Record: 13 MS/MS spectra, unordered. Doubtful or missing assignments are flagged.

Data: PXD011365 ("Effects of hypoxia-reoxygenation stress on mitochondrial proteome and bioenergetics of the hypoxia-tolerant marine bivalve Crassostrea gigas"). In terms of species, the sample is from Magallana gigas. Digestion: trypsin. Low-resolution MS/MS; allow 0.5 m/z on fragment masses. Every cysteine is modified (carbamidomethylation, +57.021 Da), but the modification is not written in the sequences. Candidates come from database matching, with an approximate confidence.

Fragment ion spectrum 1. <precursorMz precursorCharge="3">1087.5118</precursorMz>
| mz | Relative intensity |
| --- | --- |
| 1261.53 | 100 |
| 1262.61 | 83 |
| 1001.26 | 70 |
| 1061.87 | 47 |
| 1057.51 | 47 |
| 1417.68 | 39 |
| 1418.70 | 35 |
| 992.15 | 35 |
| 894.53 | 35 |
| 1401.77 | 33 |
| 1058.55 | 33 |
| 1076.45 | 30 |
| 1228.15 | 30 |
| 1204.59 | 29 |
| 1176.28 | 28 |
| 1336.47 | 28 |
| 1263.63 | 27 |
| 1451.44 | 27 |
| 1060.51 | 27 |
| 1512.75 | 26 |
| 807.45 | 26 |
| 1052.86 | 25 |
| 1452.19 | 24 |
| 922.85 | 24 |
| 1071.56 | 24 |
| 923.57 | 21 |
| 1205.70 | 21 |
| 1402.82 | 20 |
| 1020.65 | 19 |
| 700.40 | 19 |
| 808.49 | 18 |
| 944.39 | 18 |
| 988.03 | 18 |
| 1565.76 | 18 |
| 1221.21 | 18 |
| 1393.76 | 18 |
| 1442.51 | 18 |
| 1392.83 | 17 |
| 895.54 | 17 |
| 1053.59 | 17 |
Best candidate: none found
Measured neutral mass: 3259.514 Da

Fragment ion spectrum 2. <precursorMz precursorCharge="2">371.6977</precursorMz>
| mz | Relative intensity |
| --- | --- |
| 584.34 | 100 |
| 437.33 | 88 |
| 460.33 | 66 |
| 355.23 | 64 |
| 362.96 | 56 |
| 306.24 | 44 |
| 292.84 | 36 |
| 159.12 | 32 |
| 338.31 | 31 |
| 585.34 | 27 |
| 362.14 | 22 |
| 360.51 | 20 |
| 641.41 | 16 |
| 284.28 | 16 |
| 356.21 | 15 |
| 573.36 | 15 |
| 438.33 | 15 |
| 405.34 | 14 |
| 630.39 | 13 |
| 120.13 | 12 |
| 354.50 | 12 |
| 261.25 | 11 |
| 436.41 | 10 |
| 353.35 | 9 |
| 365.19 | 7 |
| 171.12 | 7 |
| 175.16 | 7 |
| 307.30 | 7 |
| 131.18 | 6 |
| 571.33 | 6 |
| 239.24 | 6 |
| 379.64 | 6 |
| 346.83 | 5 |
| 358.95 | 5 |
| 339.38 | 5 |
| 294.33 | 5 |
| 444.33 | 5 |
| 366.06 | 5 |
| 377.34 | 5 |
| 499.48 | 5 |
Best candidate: no reliable match
Measured neutral mass: 741.381 Da

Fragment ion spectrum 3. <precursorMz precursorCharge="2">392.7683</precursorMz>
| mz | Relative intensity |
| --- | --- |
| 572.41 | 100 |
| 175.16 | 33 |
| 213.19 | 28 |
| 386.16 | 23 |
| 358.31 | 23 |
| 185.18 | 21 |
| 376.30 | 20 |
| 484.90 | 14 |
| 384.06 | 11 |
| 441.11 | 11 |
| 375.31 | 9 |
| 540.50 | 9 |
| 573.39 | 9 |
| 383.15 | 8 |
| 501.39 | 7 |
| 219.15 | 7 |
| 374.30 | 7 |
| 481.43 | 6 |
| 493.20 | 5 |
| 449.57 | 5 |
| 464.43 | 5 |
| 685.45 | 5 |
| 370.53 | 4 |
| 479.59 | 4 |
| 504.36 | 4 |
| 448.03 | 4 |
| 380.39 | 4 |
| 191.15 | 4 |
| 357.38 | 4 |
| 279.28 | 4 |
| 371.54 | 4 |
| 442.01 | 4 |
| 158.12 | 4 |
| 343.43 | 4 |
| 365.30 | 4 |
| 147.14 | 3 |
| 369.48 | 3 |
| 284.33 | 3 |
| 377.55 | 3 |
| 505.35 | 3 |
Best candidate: VLAIQLK
Confidence: low
Measured neutral mass: 783.522 Da
Interpreted peaks: 147.14 y1, 501.39 y4, 572.41 y5, 685.45 y6, 213.19 b2, 284.33 b3, 185.18 a2, 384.06 parent-H2O 2+, 573.39 y5 13C

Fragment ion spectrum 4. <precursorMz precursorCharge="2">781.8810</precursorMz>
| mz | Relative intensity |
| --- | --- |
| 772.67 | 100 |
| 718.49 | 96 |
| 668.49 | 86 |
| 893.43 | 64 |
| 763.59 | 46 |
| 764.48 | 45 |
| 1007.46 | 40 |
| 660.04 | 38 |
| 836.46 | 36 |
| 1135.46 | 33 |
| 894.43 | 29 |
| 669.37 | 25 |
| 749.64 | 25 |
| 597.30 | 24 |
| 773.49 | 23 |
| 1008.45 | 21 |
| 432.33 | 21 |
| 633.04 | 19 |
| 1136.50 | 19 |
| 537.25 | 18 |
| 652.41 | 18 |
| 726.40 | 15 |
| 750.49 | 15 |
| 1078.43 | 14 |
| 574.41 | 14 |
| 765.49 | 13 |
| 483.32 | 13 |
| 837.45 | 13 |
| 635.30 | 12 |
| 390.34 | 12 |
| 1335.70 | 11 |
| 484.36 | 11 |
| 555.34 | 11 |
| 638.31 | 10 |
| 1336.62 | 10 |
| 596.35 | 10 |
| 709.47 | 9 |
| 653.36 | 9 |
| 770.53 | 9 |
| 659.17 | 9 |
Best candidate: no reliable match
Measured neutral mass: 1561.747 Da

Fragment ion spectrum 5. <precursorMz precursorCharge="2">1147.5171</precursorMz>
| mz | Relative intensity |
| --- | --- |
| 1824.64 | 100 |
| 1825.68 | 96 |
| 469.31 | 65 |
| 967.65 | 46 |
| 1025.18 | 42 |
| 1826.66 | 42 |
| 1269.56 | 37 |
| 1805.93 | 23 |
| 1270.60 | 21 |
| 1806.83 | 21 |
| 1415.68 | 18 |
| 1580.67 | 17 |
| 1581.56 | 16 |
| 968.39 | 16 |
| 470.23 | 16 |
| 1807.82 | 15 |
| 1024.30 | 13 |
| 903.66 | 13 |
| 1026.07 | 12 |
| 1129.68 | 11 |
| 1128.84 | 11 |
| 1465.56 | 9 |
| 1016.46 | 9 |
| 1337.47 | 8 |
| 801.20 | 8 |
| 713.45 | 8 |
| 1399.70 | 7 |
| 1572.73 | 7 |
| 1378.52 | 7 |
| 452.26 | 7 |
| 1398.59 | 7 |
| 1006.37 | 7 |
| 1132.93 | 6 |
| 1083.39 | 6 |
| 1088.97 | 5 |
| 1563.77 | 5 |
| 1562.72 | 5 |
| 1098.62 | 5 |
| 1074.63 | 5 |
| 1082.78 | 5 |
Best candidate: no peptide assigned
Measured neutral mass: 2293.020 Da

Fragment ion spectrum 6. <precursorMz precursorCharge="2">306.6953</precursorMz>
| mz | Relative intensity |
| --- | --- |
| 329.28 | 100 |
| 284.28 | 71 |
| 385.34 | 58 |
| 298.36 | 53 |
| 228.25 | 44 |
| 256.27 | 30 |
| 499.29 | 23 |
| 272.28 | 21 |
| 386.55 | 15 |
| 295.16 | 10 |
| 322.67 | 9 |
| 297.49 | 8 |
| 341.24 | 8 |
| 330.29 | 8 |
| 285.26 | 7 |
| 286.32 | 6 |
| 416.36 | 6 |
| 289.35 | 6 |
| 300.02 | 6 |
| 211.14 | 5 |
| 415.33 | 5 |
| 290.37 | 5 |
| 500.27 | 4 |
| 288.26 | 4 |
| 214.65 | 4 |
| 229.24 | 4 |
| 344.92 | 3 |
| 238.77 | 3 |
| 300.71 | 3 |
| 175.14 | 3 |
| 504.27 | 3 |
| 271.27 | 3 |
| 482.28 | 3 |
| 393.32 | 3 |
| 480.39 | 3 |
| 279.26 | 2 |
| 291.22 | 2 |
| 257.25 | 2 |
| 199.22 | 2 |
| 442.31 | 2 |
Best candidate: unknown
Measured neutral mass: 611.376 Da

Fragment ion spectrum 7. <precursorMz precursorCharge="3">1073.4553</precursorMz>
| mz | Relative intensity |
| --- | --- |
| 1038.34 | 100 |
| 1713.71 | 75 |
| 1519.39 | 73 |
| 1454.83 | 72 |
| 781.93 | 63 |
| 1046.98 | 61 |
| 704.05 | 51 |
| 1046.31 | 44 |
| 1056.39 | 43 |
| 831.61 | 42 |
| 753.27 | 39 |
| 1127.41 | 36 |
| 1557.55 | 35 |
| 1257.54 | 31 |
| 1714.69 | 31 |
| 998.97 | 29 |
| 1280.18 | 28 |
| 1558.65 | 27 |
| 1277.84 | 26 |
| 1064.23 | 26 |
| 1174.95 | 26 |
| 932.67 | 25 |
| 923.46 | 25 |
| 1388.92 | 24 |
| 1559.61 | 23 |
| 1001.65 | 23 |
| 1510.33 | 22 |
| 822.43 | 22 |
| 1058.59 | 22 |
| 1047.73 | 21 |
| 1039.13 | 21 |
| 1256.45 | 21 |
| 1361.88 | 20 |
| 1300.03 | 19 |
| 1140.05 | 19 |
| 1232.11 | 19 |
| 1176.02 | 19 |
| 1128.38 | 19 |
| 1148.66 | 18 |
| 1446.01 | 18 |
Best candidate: EDLAALEKDYEEVGVDSVEAGEDEEGEEY
Confidence: moderate
Close rivals: EDLAALEKDYEEVGVDSVEGEGEEEGEEY - very low; EDLAALEKDYEEVGVDSVEGAEDEEGEEY - very low
Another sequence also explains some of the peaks.
Measured neutral mass: 3217.344 Da
Interpreted peaks for the first candidate: 1056.39 y9, 1127.41 y10, 1256.45 y11, 1557.55 y14, 1713.71 y16, 1148.66 b10, 704.05 b12 2+, 753.27 b13 2+, 781.93 b14 2+, 831.61 b15 2+, 932.67 b17 2+, 1046.98 b19 2+, 1361.88 b25 2+, 1454.83 b27 2+, 1519.39 b28 2+, 822.43 b15-H2O 2+, 923.46 b17-H2O 2+, 1510.33 b28-H2O 2+, 1128.38 y10 13C, 1558.65 y14 13C, 1714.69 y16 13C

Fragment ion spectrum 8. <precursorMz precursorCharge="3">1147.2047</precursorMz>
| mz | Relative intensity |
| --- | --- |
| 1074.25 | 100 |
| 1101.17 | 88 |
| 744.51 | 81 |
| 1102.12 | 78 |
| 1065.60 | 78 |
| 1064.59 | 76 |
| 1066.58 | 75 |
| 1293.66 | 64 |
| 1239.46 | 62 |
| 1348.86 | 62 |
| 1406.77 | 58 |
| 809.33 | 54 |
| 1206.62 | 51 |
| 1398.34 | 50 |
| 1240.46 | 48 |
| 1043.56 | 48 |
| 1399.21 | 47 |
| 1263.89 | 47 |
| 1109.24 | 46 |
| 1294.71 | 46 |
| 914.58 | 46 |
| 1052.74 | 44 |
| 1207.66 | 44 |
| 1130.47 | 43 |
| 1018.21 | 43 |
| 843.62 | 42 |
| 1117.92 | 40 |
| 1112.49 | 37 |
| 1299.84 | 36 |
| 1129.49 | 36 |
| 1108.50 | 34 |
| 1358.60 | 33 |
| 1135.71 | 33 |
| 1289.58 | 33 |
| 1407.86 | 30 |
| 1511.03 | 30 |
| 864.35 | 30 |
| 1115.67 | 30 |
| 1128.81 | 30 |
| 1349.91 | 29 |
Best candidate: unidentified
Measured neutral mass: 3438.592 Da

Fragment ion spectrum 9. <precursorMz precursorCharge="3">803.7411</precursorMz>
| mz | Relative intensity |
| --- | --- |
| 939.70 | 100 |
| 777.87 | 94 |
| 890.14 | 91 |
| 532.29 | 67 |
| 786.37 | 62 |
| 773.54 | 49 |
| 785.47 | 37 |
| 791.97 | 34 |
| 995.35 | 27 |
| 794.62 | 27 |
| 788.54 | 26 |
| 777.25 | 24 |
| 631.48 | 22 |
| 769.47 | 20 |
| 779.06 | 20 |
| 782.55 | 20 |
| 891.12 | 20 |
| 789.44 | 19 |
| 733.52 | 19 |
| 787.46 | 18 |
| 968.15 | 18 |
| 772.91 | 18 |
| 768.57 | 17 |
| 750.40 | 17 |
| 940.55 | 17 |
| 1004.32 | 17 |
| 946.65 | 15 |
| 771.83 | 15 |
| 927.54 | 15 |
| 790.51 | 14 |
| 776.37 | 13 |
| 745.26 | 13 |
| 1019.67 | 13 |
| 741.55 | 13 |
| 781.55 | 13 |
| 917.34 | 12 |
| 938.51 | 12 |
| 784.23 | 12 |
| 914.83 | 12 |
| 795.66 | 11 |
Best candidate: not identified
Measured neutral mass: 2408.201 Da

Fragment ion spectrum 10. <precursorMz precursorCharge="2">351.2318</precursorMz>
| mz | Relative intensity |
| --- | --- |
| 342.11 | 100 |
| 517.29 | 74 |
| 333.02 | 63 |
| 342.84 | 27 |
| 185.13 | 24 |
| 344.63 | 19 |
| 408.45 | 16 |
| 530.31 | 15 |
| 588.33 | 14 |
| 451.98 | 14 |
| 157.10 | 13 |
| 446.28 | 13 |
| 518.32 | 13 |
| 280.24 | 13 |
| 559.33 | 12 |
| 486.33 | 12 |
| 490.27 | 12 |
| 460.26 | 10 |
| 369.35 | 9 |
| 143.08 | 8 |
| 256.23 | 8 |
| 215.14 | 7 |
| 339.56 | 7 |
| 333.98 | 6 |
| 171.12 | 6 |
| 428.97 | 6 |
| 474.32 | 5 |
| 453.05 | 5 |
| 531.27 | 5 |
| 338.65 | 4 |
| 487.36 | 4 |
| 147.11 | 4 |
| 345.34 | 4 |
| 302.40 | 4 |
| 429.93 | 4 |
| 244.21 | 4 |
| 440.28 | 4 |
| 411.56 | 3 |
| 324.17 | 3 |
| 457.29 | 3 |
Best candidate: LASAVLK
Confidence: moderate
Measured neutral mass: 700.449 Da
Interpreted peaks: 147.11 y1, 517.29 y5, 588.33 y6, 185.13 b2, 157.10 a2, 244.21 a3, 342.11 parent-H2O 2+, 518.32 y5 13C

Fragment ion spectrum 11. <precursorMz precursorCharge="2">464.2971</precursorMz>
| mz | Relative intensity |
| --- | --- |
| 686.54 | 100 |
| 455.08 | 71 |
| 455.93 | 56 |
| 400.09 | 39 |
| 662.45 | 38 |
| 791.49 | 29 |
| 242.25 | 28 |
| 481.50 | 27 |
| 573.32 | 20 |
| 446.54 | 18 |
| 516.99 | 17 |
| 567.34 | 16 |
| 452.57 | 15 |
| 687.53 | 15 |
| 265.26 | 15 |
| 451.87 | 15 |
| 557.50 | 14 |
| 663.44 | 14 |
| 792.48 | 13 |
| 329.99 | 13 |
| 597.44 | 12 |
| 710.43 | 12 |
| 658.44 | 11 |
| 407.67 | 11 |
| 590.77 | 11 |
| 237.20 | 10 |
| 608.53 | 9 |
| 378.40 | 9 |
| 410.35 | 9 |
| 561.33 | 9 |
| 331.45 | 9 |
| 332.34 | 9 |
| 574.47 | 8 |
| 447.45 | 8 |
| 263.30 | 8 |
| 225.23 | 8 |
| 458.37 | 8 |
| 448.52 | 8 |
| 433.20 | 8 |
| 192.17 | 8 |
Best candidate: LQELIIAK
Confidence: moderate
Measured neutral mass: 926.580 Da
Interpreted peaks: 331.45 y3, 557.50 y5, 686.54 y6, 242.25 b2, 597.44 b5, 710.43 b6, 225.23 b2-NH3, 455.08 parent-H2O 2+, 687.53 y6 13C

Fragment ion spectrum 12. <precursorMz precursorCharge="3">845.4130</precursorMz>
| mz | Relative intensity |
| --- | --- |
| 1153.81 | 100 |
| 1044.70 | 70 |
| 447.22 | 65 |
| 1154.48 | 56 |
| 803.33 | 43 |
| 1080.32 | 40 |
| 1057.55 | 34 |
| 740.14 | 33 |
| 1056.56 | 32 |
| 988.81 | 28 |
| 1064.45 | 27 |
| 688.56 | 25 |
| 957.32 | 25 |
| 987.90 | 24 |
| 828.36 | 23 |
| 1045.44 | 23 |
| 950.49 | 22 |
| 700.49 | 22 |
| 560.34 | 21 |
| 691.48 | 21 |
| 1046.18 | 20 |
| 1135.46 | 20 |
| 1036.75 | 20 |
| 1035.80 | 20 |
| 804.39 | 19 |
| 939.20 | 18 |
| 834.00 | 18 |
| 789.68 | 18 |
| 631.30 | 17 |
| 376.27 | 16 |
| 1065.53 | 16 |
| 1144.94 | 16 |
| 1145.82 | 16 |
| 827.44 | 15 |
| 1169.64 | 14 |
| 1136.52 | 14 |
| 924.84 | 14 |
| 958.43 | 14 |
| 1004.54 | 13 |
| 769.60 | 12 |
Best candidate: not identified
Measured neutral mass: 2533.217 Da

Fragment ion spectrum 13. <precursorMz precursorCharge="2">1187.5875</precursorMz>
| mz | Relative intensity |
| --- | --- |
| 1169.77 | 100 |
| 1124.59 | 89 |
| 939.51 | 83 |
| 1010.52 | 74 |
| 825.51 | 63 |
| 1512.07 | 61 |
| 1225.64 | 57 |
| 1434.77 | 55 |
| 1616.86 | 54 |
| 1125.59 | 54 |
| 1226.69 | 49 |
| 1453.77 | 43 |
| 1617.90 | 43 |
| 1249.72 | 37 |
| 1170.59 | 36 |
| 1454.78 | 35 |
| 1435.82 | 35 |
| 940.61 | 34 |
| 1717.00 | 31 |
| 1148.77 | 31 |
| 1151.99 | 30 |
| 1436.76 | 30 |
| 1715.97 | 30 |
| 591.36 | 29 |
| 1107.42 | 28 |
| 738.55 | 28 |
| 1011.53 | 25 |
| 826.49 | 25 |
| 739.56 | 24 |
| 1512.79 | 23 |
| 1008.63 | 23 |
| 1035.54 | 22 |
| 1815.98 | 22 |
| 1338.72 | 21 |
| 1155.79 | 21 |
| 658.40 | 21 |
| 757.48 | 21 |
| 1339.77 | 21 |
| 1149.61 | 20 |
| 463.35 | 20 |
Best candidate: not identified
Measured neutral mass: 2373.160 Da